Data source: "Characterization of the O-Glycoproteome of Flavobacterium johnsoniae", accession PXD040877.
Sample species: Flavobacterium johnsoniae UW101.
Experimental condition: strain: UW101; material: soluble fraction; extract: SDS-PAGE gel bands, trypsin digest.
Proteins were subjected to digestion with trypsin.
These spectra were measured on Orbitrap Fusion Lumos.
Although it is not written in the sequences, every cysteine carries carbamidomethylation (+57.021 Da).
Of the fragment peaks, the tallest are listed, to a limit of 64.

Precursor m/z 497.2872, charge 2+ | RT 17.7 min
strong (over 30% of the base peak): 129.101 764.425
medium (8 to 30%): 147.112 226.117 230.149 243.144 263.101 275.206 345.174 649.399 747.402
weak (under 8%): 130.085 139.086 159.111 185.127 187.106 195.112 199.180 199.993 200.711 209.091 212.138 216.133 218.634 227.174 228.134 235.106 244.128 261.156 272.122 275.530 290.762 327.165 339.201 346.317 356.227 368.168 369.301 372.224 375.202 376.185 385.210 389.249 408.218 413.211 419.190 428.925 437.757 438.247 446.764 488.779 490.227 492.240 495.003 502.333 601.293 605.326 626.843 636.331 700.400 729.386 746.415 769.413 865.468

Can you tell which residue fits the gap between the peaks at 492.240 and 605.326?
Spacing 113.086 -> leucine or isoleucine (L/I), residue mass 113.084.

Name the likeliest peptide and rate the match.
1) TKDFLNKK 0.99

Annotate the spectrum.
129.101 [y1-H2O], 130.085 [y1-NH3], 147.112 [y1], 212.138 [b2-H2O], 216.133 [KD-CO internal], 228.134 [LN internal], 230.149 [b2], 235.106 [DF-CO internal], 243.144 [NK internal], 244.128 [KD internal], 261.156 [FL internal], 263.101 [DF internal], 275.206 [y2], 327.165 [b3-H2O], 345.174 [b3], 356.227 [LNK internal], 372.224 [y3-NH3], 375.202 [FLN internal], 376.185 [DFL internal], 389.249 [y3], 437.757 [y7-H2O^2], 438.247 [y7-NH3^2], 446.764 [y7^2], 490.227 [DFLN internal], 492.240 [b4], 502.333 [y4], 605.326 [b5], 649.399 [y5], 746.415 [y6-H2O], 747.402 [y6-NH3], 764.425 [y6]

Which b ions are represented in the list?
b2, b3, b4 and b5.